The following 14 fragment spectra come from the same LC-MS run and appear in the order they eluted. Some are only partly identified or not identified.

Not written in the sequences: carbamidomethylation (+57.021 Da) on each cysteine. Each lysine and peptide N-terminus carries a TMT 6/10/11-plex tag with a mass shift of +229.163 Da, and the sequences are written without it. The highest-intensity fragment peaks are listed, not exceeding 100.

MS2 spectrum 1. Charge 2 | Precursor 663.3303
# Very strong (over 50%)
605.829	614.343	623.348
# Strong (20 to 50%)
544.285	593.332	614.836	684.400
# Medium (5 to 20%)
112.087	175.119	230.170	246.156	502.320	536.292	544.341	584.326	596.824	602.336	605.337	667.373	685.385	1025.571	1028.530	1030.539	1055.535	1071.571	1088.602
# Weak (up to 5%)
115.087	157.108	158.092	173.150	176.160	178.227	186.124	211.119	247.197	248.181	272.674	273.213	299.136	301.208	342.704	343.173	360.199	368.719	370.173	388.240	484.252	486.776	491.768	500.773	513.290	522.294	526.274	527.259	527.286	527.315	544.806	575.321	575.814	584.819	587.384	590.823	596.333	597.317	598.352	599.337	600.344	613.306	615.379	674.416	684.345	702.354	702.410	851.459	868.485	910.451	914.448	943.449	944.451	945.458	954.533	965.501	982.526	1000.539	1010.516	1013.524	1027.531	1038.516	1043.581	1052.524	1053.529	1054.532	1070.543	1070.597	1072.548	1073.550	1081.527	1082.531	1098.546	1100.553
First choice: ASRAS[+79.9663]PSNAR [high]
Error: +0.7 ppm | Taxon: Mus musculus | Order not fixed by the main ion series: P6-S7
What each peak is: 112.087 immonium R-NH3, 157.108 y1-H2O, 158.092 y1-NH3, 175.119 y1, 230.170 tag ion, 246.156 y2, 273.213 a1, 299.136 PSN internal, 301.208 b1, 342.704 b5-H3PO4²⁺, 343.173 y3-NH3, 360.199 y3, 370.173 PSNA internal, 388.240 b2, 491.768 b8-H3PO4²⁺, 526.274 y5-H2O, 527.259 y5-NH3, 527.286 b9-H3PO4²⁺, 527.315 b3-NH3, 544.285 y5, 544.341 b3, 587.384 a4, 598.352 b4-NH3, 613.306 y6-H3PO4, 614.343 precursor-H3PO4²⁺, 615.379 b4, 684.345 y7-H3PO4, 684.400 b5-H3PO4, 868.485 b7-H3PO4, 982.526 b8-H3PO4

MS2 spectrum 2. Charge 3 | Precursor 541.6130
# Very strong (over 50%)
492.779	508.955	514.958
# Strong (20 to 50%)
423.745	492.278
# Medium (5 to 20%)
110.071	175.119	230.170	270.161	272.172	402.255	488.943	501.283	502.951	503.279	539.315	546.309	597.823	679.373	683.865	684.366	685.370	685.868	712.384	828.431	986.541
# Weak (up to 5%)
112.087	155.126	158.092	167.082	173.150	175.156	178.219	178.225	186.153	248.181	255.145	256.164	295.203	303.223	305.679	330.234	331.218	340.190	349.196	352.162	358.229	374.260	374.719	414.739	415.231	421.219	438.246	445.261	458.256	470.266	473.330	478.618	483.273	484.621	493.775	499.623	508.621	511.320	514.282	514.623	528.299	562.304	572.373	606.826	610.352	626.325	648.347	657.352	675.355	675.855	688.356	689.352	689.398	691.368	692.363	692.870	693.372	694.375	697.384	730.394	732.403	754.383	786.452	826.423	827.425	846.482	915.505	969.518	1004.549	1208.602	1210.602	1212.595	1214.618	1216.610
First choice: TAHAS[+79.9663]PCKGR [high]
Error: +0.4 ppm | Taxon: Mus musculus | Order not fixed by the main ion series: P6-C7, K8-G9
What each peak is: 110.071 immonium H, 112.087 immonium R-NH3, 158.092 y1-NH3, 175.119 y1, 230.170 tag ion, 270.161 b3²⁺, 295.203 y3²⁺, 303.223 a1, 305.679 b4²⁺, 331.218 b1, 340.190 b5-H3PO4²⁺, 374.260 a2, 402.255 b2, 415.231 y5-NH3²⁺, 423.745 y5²⁺, 458.256 y6-H3PO4²⁺, 493.775 y7-H3PO4²⁺, 508.955 precursor-H3PO4³⁺, 511.320 a3, 539.315 b3, 562.304 y8-H3PO4²⁺, 572.373 y3-NH3, 597.823 y9-H3PO4²⁺, 610.352 b4, 679.373 b5-H3PO4, 732.403 y4-NH3, 846.482 y5, 915.505 y6-H3PO4, 986.541 y7-H3PO4

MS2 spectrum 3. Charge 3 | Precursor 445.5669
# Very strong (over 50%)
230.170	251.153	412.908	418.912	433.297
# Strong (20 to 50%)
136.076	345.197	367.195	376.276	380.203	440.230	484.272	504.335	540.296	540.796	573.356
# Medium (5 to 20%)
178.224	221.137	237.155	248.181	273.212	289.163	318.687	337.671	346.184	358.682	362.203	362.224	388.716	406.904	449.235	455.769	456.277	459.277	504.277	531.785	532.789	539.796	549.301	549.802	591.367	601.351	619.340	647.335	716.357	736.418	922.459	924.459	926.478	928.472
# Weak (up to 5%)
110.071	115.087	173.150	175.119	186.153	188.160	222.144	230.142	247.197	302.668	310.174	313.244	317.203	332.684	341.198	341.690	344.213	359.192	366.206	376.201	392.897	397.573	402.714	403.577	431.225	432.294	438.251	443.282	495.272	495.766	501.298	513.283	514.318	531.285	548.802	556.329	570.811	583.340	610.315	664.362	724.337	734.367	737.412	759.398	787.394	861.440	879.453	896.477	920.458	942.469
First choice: DRYS[+79.9663]AGK [high]
Error: -0.6 ppm | Taxon: Mus musculus | Order not fixed by the main ion series: none
What each peak is: 136.076 immonium Y, 230.170 tag ion, 251.153 b2²⁺, 317.203 a1, 332.684 b3²⁺, 345.197 b1, 367.195 b4-H3PO4²⁺, 376.276 y1, 402.714 b5-H3PO4²⁺, 412.908 precursor-H3PO4³⁺, 431.225 b6-H3PO4²⁺, 433.297 y2, 484.272 b2-NH3, 501.298 b2, 504.335 y3, 573.356 y4-H3PO4, 647.335 b3-NH3, 664.362 b3, 736.418 y5-H3PO4, 861.440 b6-H3PO4

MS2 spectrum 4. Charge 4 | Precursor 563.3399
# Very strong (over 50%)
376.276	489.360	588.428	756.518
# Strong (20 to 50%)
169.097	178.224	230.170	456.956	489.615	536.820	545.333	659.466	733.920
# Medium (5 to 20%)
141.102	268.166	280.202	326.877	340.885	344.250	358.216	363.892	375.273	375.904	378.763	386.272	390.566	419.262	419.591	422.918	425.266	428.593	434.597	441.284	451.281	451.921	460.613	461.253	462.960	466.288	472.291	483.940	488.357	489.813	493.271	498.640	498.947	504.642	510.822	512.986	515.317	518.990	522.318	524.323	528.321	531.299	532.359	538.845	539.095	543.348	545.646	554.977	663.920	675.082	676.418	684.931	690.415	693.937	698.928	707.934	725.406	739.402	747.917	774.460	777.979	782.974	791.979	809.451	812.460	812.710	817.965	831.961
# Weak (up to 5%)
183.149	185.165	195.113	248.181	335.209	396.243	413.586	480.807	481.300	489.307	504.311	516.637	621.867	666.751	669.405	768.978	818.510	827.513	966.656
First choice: RPQRPRS[+79.9663]PPLPAVIK [high]
Error: +0.6 ppm | Taxon: Mus musculus | Order not fixed by the main ion series: P2-R6
What each peak is: 141.102 PA-CO internal, 169.097 PA internal, 195.113 PP internal, 230.170 tag ion, 268.166 PAV internal, 340.885 b6³⁺, 376.276 y1, 378.763 y5²⁺, 386.272 b1, 461.253 b9³⁺, 489.360 y2, 498.947 b10³⁺, 510.822 b6²⁺, 531.299 b11³⁺, 532.359 y8²⁺, 538.845 precursor-H3PO4⁴⁺, 539.095 precursor-H3PO4⁴⁺ isotope, 545.333 b7-H3PO4²⁺, 554.977 b12³⁺, 588.428 y3, 659.466 y4, 698.928 b10-H3PO4²⁺, 733.920 y11-NH3²⁺, 739.402 b10-NH3²⁺, 747.917 b10²⁺, 756.518 y5, 782.974 b12-H3PO4²⁺, 831.961 b12²⁺, 966.656 y7

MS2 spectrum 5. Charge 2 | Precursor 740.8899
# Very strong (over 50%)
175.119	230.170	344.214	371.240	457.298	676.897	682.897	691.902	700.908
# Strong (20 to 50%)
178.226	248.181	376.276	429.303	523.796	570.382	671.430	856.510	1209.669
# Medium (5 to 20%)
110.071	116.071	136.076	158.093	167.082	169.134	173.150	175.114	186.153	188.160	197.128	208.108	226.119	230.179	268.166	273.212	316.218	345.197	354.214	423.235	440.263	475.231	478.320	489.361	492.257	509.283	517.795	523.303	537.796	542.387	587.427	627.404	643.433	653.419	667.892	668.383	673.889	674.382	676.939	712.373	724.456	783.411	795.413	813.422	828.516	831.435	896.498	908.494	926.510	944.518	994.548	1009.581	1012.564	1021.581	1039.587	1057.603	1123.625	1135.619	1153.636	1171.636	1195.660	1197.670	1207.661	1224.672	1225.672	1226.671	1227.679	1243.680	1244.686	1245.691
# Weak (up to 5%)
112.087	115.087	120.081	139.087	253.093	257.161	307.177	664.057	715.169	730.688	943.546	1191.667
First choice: NLLTANSS[+79.9663]PVR [high]
Error: +0.2 ppm | Taxon: Mus musculus | Order not fixed by the main ion series: A5-N6, P9-V10
What each peak is: 112.087 immonium R-NH3, 158.093 y1-NH3, 175.119 y1, 230.170 tag ion, 257.161 y2-NH3, 316.218 a1, 344.214 b1, 354.214 y3-NH3, 371.240 y3, 429.303 a2, 457.298 b2, 542.387 a3, 570.382 b3, 643.433 a4, 653.419 b4-H2O, 671.430 b4, 691.902 precursor-H3PO4²⁺, 712.373 y7-H3PO4, 724.456 b5-H2O, 813.422 y8-H3PO4, 828.516 a6, 856.510 b6, 926.510 b7-NH3, 943.546 b7, 1012.564 b8-H3PO4, 1039.587 y10-H3PO4

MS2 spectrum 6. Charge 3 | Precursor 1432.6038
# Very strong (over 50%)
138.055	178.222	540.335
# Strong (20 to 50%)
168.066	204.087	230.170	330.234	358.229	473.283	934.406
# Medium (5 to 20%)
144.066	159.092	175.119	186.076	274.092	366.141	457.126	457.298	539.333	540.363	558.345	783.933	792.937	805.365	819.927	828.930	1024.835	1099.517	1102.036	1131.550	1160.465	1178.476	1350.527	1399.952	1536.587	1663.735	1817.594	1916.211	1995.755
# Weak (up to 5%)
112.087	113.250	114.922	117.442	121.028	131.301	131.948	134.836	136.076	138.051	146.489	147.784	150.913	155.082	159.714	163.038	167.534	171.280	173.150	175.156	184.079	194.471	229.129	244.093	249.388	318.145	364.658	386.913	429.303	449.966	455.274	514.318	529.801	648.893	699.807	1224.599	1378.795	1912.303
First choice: QVTPGPATRPGYS[+79.9663]DYTQGDSWGEGEGDEDEGCDQVAR [very low]; QVT[+79.9663]PGPATRPGYSDYTQGDSWGEGEGDEDEGCDQVAR [very low]; QVTPGPAT[+79.9663]RPGYSDYTQGDSWGEGEGDEDEGCDQVAR [very low]; QVTPGPATRPGYSDYT[+79.9663]QGDSWGEGEGDEDEGCDQVAR [very low]
These differ only in where the modification sits.
Taxon: Mus musculus
What each peak is (best match): 112.087 immonium R-NH3, 136.076 immonium Y, 155.082 PG internal, 159.092 immonium W, 175.119 y1, 229.129 y2-NH3, 230.170 tag ion, 244.093 DQ internal, 318.145 PGY internal, 330.234 a1, 358.229 b1, 429.303 a2, 455.274 y4-H2O, 457.298 b2, 473.283 y4, 540.335 b3-H2O, 558.345 b3, 805.365 y7, 819.927 b14-H3PO4²⁺, 934.406 y8, 1102.036 b19-H3PO4²⁺, 1160.465 y10-H2O, 1178.476 y10, 1350.527 y12, 1399.952 precursor-H3PO4³⁺, 1536.587 y14, 1995.755 y18

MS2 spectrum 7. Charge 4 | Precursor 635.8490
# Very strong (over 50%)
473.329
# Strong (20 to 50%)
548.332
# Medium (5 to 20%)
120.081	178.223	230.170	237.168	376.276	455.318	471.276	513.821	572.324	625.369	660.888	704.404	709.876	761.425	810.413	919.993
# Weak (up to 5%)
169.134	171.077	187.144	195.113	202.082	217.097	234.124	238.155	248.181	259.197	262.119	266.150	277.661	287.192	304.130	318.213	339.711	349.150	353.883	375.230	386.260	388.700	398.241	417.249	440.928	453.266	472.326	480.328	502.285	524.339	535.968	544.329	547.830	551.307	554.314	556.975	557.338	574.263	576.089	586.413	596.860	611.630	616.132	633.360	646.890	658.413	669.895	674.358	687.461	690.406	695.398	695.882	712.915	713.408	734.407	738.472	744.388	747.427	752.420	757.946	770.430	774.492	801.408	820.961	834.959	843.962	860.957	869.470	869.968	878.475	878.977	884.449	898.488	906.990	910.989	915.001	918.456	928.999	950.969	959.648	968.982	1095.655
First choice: GPSTPKS[+79.9663]PGASNFSTLPK [high]
Error: +0.5 ppm | Taxon: Mus musculus | Order not fixed by the main ion series: P2-S3, P5-K6, S7-G9, S11-N12
What each peak is: 120.081 immonium F, 202.082 SN internal, 230.170 tag ion, 234.124 NF-CO internal, 237.168 y2²⁺, 259.197 a1, 262.119 NF internal, 287.192 b1, 349.150 SNF internal, 376.276 y1, 453.266 b3-H2O, 455.318 y2-H2O, 471.276 b3, 473.329 y2, 513.821 b6²⁺, 544.329 a4, 548.332 b7-H3PO4²⁺, 554.314 b4-H2O, 572.324 b4, 574.263 PGASNF internal, 586.413 y3, 596.860 b8-H3PO4²⁺, 625.369 b9-H3PO4²⁺, 660.888 b10-H3PO4²⁺, 674.358 b9²⁺, 687.461 y4, 704.404 b11-H3PO4²⁺, 709.876 b10²⁺, 744.388 b11-H2O²⁺, 761.425 b12-H3PO4²⁺, 774.492 y5, 801.408 b12-H2O²⁺, 810.413 b12²⁺, 834.959 b13-H3PO4²⁺, 878.475 b14-H3PO4²⁺, 878.977 b14-H3PO4²⁺ isotope, 918.456 b14-H2O²⁺, 928.999 b15-H3PO4²⁺, 968.982 b15-H2O²⁺, 1095.655 b7-H3PO4

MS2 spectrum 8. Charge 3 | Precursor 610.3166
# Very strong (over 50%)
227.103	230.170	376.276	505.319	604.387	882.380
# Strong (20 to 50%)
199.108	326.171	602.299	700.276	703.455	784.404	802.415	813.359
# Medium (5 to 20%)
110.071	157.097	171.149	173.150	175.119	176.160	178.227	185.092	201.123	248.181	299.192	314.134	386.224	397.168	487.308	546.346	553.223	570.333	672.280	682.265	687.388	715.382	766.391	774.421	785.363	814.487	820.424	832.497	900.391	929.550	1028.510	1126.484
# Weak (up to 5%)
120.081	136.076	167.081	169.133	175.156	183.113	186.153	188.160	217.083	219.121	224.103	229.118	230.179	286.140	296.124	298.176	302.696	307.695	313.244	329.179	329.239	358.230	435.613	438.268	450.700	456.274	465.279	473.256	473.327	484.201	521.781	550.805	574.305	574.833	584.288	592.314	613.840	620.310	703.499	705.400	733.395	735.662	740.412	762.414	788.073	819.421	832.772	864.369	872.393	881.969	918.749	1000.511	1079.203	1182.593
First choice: S[+79.9663]SSELSPEVVEK [fairly high]; SS[+79.9663]SELSPEVVEK [very low]
These differ only in where the modification sits.
Error: +0.4 ppm | Taxon: Mus musculus | Order not fixed by the main ion series: S3-E4
What each peak is (best match): 157.097 SP-CO internal, 167.081 SP-H2O internal, 183.113 LS-H2O internal, 185.092 SP internal, 199.108 PE-CO internal, 201.123 LS internal, 217.083 SE internal, 227.103 PE internal, 229.118 EV internal, 230.170 tag ion, 296.124 SPE-H2O internal, 298.176 LSP internal, 302.696 y3²⁺, 314.134 SPE internal, 326.171 PEV internal, 376.276 y1, 386.224 b2-H3PO4, 397.168 b1, 456.274 y6-H2O²⁺, 465.279 y6²⁺, 473.256 b3-H3PO4, 484.201 b2, 487.308 y2-H2O, 505.319 y2, 553.223 b3-H2O, 602.299 b4-H3PO4, 604.387 y3, 672.280 a4, 682.265 b4-H2O, 700.276 b4, 703.455 y4, 715.382 b5-H3PO4, 785.363 a5, 802.415 b6-H3PO4, 813.359 b5, 814.487 y5-H2O, 832.497 y5, 872.393 a6, 882.380 b6-H2O, 900.391 b6, 929.550 y6, 1028.510 b8-H3PO4, 1126.484 b8

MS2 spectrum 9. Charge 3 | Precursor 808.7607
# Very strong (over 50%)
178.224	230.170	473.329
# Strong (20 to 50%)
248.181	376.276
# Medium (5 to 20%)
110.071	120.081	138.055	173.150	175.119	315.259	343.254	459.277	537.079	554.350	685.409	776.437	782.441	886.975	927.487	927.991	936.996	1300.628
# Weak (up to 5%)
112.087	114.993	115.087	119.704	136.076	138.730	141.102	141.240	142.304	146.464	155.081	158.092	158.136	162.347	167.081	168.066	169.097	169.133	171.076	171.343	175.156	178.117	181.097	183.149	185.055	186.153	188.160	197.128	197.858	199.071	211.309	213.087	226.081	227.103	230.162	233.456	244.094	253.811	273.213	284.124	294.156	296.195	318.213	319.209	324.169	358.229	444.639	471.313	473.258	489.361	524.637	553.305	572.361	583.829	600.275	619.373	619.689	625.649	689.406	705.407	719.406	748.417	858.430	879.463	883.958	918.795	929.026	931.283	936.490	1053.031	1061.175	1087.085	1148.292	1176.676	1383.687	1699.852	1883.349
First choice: LQT[+79.9663]PGRSSQASLGFPDPK [medium]; LQTPGRS[+79.9663]SQASLGFPDPK [very low]; LQTPGRSS[+79.9663]QASLGFPDPK [very low]
These differ only in where the modification sits.
Taxon: Mus musculus
What each peak is (best match): 112.087 immonium R-NH3, 120.081 immonium F, 230.170 tag ion, 315.259 a1, 343.254 b1, 376.276 y1, 471.313 b2, 473.329 y2, 554.350 b3-H3PO4, 583.829 b9-H3PO4²⁺, 685.409 y4, 719.406 b12-H3PO4²⁺, 886.975 y15²⁺, 927.487 b16-H3PO4²⁺, 927.991 b16-H3PO4²⁺ isotope

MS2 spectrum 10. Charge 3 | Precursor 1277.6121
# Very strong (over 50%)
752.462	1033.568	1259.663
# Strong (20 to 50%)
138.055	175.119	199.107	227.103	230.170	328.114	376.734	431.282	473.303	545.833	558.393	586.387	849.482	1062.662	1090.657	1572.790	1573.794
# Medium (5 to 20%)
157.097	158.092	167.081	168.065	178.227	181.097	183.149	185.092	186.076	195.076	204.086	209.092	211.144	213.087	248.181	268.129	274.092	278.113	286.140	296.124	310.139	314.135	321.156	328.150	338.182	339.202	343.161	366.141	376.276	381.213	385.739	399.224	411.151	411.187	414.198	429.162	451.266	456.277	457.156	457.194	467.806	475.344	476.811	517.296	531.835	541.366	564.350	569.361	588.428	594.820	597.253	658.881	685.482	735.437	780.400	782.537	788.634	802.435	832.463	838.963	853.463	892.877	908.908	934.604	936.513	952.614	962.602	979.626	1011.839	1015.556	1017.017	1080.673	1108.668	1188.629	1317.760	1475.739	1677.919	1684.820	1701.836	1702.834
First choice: SRIPS[+79.9663]PLQPETEGTPDDEPSEPEPSPSTLIYR [high]
Error: +0.2 ppm | Taxon: Mus musculus | Order not fixed by the main ion series: S1-R2, P4-Q8, P9-G13, T14-E18, S20-E21, P22-E23, P26-T28
What each peak is: 157.097 PS-CO internal, 158.092 y1-NH3, 167.081 PS-H2O internal, 175.119 y1, 181.097 TP-H2O internal, 183.149 IP-CO internal, 185.092 PS internal, 199.107 TP internal, 209.092 PE-H2O internal, 211.144 IP internal, 213.087 PD internal, 227.103 PE internal, 230.170 tag ion, 268.129 PST-H2O internal, 286.140 PST internal, 296.124 TPD-H2O internal, 310.139 PET-H2O internal, 314.135 TPD internal, 321.156 y2-NH3, 328.114 PDD internal, 328.150 PET internal, 338.182 y2, 339.202 PLQ internal, 376.734 b5-H3PO4²⁺, 399.224 PSTL internal, 411.187 PSEP internal, 429.162 TPDD internal, 451.266 y3, 456.277 b2-NH3, 457.156 PDDE internal, 457.194 PETE internal, 473.303 b2, 545.833 b8-H3PO4²⁺, 558.393 a3, 564.350 y4, 569.361 b3-NH3, 586.387 b3, 594.820 b8²⁺, 658.881 b10-H3PO4²⁺, 752.462 b5-H3PO4, 802.435 b13-H3PO4²⁺, 832.463 y7-NH3, 849.482 y7, 936.513 y8, 962.602 b7-H3PO4, 1015.556 y9-H2O, 1033.568 y9, 1090.657 b8-H3PO4, 1188.629 b8, 1259.663 y11, 1475.739 y13, 1572.790 y14, 1573.794 y14 isotope, 1684.820 b13-NH3, 1701.836 b13, 1702.834 b13 isotope

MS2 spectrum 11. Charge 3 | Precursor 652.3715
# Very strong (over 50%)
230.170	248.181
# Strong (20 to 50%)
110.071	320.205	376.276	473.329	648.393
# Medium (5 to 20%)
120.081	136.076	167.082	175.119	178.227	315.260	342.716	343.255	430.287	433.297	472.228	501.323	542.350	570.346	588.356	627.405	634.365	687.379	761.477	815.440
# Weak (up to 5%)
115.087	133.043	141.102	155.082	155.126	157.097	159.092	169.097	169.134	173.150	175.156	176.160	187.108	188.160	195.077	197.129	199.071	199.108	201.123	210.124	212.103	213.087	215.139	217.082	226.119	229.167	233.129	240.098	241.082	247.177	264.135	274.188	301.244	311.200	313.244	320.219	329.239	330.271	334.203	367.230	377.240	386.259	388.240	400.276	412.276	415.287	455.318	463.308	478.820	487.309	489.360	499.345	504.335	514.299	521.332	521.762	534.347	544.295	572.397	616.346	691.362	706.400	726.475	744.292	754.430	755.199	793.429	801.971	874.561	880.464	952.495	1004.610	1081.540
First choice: SALFLLEHQADINVR [high]
Error: +4.5 ppm | Taxon: Mus musculus | Order not fixed by the main ion series: S1-A2, D11-N13
What each peak is: 110.071 immonium H, 120.081 immonium F, 175.119 y1, 230.170 tag ion, 274.188 y2, 388.240 b2, 473.329 a3, 501.323 b3, 616.346 y5, 648.393 b4, 687.379 y6, 761.477 b5, 815.440 y7, 874.561 b6, 952.495 y8, 1081.540 y9

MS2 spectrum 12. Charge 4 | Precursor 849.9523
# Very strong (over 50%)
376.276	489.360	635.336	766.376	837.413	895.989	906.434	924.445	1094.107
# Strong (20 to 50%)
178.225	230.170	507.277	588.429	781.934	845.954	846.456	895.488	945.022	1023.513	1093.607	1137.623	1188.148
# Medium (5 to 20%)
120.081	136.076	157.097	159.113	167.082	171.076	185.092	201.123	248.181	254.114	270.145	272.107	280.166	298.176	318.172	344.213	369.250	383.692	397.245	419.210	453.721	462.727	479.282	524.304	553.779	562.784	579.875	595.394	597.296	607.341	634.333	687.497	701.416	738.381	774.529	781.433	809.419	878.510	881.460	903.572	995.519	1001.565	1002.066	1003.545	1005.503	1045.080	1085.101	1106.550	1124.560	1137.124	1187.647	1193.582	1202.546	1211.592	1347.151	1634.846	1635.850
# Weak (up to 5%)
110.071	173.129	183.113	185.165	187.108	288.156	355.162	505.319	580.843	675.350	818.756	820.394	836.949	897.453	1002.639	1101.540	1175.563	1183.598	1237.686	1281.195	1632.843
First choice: NYQMASVTSPSLVVECGGERVESVVIK [high]
Error: -1.0 ppm | Taxon: Mus musculus | Order not fixed by the main ion series: G17-E19
What each peak is: 136.076 immonium Y, 157.097 SP-CO internal, 159.113 SV-CO internal, 167.082 SP-H2O internal, 173.129 VT-CO internal, 183.113 VT-H2O internal, 185.092 SP internal, 187.108 SV internal, 201.123 VT internal, 230.170 tag ion, 270.145 SVT-H2O internal, 280.166 PSL-H2O internal, 288.156 SVT internal, 298.176 PSL internal, 344.213 b1, 376.276 y1, 397.245 PSLV internal, 479.282 a2, 489.360 y2, 507.277 b2, 579.875 y8²⁺, 588.429 y3, 607.341 a3, 635.336 b3, 687.497 y4, 701.416 y11²⁺, 738.381 a4, 766.376 b4, 774.529 y5, 781.433 y12²⁺, 781.934 y12²⁺ isotope, 809.419 a5, 820.394 b5-NH3, 836.949 y13-H2O²⁺, 837.413 b5, 845.954 y13²⁺, 846.456 y13²⁺ isotope, 895.488 y14²⁺, 895.989 y14²⁺ isotope, 903.572 y6, 906.434 b6-H2O, 924.445 b6, 945.022 y15²⁺, 995.519 a7, 1001.565 y16²⁺, 1002.066 y16²⁺ isotope, 1002.639 y7, 1005.503 b7-H2O, 1023.513 b7, 1045.080 y17²⁺, 1085.101 y18-NH3²⁺, 1093.607 y18²⁺, 1094.107 y18²⁺ isotope, 1106.550 b8-H2O, 1124.560 b8, 1137.124 y19²⁺, 1183.598 a9, 1187.647 y20²⁺, 1193.582 b9-H2O, 1211.592 b9, 1347.151 b23-NH3²⁺

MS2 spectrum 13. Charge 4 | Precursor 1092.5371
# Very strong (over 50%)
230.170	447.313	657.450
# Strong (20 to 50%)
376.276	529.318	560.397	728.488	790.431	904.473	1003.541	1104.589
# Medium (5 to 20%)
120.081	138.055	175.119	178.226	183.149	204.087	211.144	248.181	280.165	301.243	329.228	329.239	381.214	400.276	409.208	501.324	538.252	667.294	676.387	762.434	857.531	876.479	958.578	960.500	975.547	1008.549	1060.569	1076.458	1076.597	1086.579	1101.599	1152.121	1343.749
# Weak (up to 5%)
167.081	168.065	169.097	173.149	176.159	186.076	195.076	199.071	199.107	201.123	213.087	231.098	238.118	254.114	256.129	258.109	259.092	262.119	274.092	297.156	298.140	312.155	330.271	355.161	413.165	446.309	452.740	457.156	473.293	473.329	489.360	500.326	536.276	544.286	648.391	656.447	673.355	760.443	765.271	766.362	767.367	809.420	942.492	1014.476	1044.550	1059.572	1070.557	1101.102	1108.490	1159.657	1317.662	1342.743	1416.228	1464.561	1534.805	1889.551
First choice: VAEFNNVTPLS[+79.9663]EEEVTSVKDMS[+79.9663]PSAETEAPLAK [low]; VAEFNNVTPLSEEEVT[+79.9663]SVKDMS[+79.9663]PSAETEAPLAK [very low]; VAEFNNVTPLSEEEVTS[+79.9663]VKDMS[+79.9663]PSAETEAPLAK [very low]; VAEFNNVTPLS[+79.9663]EEEVTS[+79.9663]VKDMSPSAETEAPLAK [very low]
These differ only in where the modification sits.
Taxon: Mus musculus
What each peak is (best match): 120.081 immonium F, 169.097 AP internal, 183.149 PL-CO internal, 199.107 TP internal, 201.123 VT internal, 211.144 PL internal, 213.087 ET-H2O internal, 230.170 tag ion, 231.098 ET internal, 238.118 PSA-H2O internal, 256.129 PSA internal, 259.092 EE internal, 262.119 FN internal, 298.140 EAP internal, 301.243 a1, 329.228 y4²⁺, 329.239 b1, 376.276 y1, 400.276 b2, 447.313 y2, 473.293 KD internal, 501.324 a3, 529.318 b3, 560.397 y3, 648.391 a4, 657.450 y4, 676.387 b4, 728.488 y5, 762.434 a5, 765.271 PLS[+79.9663]EEE internal, 790.431 b5, 857.531 y6, 876.479 a6, 904.473 b6, 958.578 y7, 975.547 a7, 1003.541 b7, 1076.597 a8, 1086.579 b8-H2O, 1101.102 y17-H3PO4²⁺, 1101.599 y17-H3PO4²⁺ isotope, 1104.589 b8, 1342.743 y11, 1343.749 y11 isotope

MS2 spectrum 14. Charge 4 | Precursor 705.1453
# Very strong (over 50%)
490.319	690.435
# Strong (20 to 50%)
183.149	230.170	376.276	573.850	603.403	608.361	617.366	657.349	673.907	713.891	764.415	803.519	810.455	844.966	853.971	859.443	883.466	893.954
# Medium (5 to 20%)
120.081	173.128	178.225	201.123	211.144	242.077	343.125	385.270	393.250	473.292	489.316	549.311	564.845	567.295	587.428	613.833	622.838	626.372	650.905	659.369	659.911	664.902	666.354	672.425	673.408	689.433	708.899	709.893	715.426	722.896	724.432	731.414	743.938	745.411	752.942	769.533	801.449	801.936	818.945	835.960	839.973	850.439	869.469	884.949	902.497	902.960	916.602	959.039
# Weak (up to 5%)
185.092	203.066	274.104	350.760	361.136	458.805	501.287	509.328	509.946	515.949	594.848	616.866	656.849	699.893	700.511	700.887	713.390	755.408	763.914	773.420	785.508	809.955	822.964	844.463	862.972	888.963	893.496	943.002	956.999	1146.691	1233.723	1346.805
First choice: KLS[+79.9663]FTESLTGDSPLLSLNK [fairly high]; KLSFT[+79.9663]ESLTGDSPLLSLNK [very low]
These differ only in where the modification sits.
Error: -0.9 ppm | Taxon: Mus musculus | Order not fixed by the main ion series: S3-F4, T5-E6
What each peak is (best match): 120.081 immonium F, 173.128 SL-CO internal, 183.149 PL-CO internal, 185.092 SP internal, 201.123 SL internal, 203.066 DS internal, 211.144 PL internal, 230.170 tag ion, 274.104 TGD internal, 350.760 b2²⁺, 361.136 TGDS internal, 376.276 y1, 385.270 b3-H3PO4²⁺, 458.805 y6²⁺, 473.292 y2-NH3, 490.319 y2, 509.328 b5-H3PO4²⁺, 549.311 b5-H2O²⁺, 573.850 b6-H3PO4²⁺, 587.428 b1, 603.403 y3, 608.361 y9²⁺, 613.833 b6-H2O²⁺, 617.366 b7-H3PO4²⁺, 622.838 b6²⁺, 657.349 b7-H2O²⁺, 666.354 b7²⁺, 672.425 y4-H2O, 673.408 y4-NH3, 673.907 b8-H3PO4²⁺, 690.435 y4, 700.511 b2, 700.887 precursor-NH3⁴⁺, 713.891 b8-H2O²⁺, 722.896 b8²⁺, 724.432 b9-H3PO4²⁺, 743.938 y12²⁺, 752.942 b10-H3PO4²⁺, 764.415 b9-H2O²⁺, 769.533 b3-H3PO4, 773.420 b9²⁺, 785.508 y5-H2O, 801.936 b10²⁺, 803.519 y5, 810.455 b11-H3PO4²⁺, 850.439 b11-H2O²⁺, 853.971 b12-H3PO4²⁺, 859.443 b11²⁺, 893.496 y15-H2O²⁺, 893.954 b12-H2O²⁺, 902.497 y15²⁺, 902.960 b12²⁺, 916.602 y6, 959.039 b14-H3PO4²⁺, 1146.691 b6-H3PO4, 1233.723 b7-H3PO4, 1346.805 b8-H3PO4

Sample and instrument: Sample origin: Mus musculus. Conditions of this sample: strain: mouse embryonic fibroblasts; material: cells; medium: 25 mM glucose medium; extract: Fe-NTA phosphopeptide enrichment; mixed genotypes: IRE1 knockout and IRE1 knockout with IRE1-HA re-expression. The protease used was trypsin. Spectra were recorded on Orbitrap Fusion Lumos using HCD fragmentation.